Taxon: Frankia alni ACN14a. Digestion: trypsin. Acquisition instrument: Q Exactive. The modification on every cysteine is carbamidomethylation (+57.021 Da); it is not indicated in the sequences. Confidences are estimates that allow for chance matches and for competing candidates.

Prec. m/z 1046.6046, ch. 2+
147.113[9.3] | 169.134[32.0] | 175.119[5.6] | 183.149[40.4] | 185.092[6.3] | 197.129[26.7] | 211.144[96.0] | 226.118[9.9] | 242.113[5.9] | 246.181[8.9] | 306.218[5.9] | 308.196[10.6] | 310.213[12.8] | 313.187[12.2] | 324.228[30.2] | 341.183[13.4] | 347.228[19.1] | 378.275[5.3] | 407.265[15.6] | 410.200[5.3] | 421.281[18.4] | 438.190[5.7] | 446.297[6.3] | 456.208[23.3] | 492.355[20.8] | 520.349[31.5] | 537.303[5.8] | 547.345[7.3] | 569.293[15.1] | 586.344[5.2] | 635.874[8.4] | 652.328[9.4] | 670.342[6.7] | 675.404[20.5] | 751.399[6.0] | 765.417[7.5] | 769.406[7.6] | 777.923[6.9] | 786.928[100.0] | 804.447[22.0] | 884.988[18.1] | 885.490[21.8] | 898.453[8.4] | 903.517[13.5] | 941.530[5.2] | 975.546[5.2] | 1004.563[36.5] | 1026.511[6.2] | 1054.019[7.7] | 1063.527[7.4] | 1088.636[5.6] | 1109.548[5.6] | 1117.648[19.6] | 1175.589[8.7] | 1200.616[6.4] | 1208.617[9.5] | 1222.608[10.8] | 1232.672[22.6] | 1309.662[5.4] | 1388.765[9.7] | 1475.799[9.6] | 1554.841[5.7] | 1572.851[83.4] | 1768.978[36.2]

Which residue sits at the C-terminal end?
It is lysine (K).

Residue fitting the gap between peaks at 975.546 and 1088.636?
The spacing of 113.090 matches leucine or isoleucine (L/I), whose residue mass is 113.084.

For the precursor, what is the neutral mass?
The neutral mass is 2091.195 Da, from (m/z − 1.00728) × 2.

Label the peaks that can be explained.
147.113	y1
169.134	internal PV-CO
183.149	a2
185.092	internal PS
197.129	internal PV
211.144	b2
242.113	internal PSG
246.181	y2
306.218	b3-H2O
308.196	internal PIP
310.213	internal IPV
324.228	b3
341.183	internal VPSG
347.228	y3
407.265	internal PIPV
421.281	b4
446.297	y4
456.208	internal PSGVD
492.355	a5
520.349	b5
537.303	internal PVPSGV
547.345	y5
569.293	internal PSGVDI
675.404	y7
777.923	y16-H2O^2+
786.928	y16^2+
804.447	y8
884.988	y18^2+
885.490	y18^2+ iso1
903.517	y9
941.530	y19^2+
975.546	b10
1004.563	y10
1088.636	b11
1117.648	y11
1232.672	y12
1388.765	y14
1475.799	y15
1554.841	y16-H2O
1572.851	y16
1768.978	y18

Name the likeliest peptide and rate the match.
LPIPVPSGVDITVEGATVTVK
Confidence: 0.90

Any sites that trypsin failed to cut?
No missed sites.

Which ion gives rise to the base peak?
m/z 786.928 = y16^2+; the last 16 residues (PSGVDITVEGATVTVK), charge 2+.